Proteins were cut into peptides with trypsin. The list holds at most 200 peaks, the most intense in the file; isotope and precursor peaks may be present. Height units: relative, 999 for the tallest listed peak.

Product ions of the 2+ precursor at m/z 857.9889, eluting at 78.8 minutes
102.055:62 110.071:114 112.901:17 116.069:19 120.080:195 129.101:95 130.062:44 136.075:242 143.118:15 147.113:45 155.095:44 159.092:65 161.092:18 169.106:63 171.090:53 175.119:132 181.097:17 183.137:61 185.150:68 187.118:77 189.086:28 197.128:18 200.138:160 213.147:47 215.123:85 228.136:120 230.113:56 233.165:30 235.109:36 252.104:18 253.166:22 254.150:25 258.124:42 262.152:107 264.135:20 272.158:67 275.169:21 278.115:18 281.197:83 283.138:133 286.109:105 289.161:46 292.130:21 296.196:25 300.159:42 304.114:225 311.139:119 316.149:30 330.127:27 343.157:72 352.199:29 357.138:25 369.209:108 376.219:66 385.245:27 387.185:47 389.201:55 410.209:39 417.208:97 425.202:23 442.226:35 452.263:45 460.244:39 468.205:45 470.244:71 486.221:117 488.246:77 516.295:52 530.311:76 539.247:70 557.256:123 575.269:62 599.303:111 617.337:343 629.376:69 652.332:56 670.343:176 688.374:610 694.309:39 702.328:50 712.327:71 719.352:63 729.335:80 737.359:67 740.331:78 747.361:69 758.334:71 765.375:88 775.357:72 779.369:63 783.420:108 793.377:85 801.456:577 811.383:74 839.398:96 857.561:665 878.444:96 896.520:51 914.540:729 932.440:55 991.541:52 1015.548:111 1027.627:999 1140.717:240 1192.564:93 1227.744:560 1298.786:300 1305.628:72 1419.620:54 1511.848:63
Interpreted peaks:
  161.092 a_2
  175.119 y_1
  189.086 b_2
  286.109 b_3-H2O
  289.161 y_2
  304.114 b_3
  316.149 internal SDL
  385.245 internal LASI
  387.185 internal SDLA
  530.311 y_4
  557.256 b_6-H2O
  575.269 b_6
  617.337 y_5
  670.343 b_7-H2O
  688.374 y_6
  783.420 b_8-H2O
  801.456 y_7
  896.520 b_9-H2O
  914.540 y_8
  1027.627 y_9
  1140.717 y_10
  1227.744 y_11
  1298.786 y_12
Candidates, best first:
1. TSDLASIILLASLQNR, probability 99%
Formula: C74H131N21O25 | Theoretical neutral mass: 1713.9625 Da | Error: +0.4 ppm | Bonds covered: 13 of 15 | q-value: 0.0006 | Measured neutral mass: 1713.963 Da | Order not fixed by the main ion series: T1-S2, L13-Q14